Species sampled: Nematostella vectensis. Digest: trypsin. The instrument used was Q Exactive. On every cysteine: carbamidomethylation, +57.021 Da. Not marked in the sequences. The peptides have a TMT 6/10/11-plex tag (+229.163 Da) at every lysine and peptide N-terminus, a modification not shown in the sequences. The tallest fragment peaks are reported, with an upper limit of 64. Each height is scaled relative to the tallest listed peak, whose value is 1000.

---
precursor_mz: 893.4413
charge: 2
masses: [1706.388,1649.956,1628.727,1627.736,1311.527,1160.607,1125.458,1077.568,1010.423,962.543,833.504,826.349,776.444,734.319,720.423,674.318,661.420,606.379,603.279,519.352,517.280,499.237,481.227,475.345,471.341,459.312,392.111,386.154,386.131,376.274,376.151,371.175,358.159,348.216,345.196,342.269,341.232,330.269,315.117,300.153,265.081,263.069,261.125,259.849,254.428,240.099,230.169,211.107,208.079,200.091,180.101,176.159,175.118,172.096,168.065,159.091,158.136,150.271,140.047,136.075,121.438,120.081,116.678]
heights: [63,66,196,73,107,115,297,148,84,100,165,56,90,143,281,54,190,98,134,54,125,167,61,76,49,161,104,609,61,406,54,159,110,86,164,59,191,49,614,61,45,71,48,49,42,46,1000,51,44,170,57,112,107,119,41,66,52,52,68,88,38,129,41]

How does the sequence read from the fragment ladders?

For the precursor at m/z 893.4413 in charge state 2+, the neutral mass is 1784.868 Da.

The y-ion series, read from the C-terminus, with a start of 19.018 (water plus a proton):
y1 376.274: +357.256 = K(+229.16)
y2 475.345: +99.071 = V
y3 661.420: +186.075 = W
y4 776.444: +115.024 = D
Beyond the last y ion, up to the whole peptide (MH+): 1009.43 = unidentified residues

In the b series, reading runs from the N-terminus and begins at a proton (1.007):
b1 345.196: +344.189 = D with the terminal +229.16
b3 603.279: +258.083 = perhaps E + E
b4 734.319: +131.040 = M
b6 1010.423: +276.104 = perhaps E + F (order unknown)
b7 1125.458: +115.035 = D
b8 1311.527: +186.069 = W
Taking water and the last b ion from MH+ leaves 456.34 = perhaps K(+229.16) + V (order unknown)

From these steps alone: D(258.083 Da)M(276.104 Da)DWVK.

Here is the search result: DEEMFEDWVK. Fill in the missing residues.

EE accounts for the 258.083 gap (calc. 258.085).
FE accounts for the 276.104 gap (calc. 276.111).
The peptide's calculated mass is 1784.870 Da.

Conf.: 99%
Fragment matches:
  120.08 imm F
  159.09 imm W
  230.17 intact tag
  345.20 b1+
  376.27 y1+
  475.35 y2+
  603.28 b3+
  661.42 y3+
  734.32 b4+
  776.44 y4+
  1010.42 b6+
  1125.46 b7+
  1311.53 b8+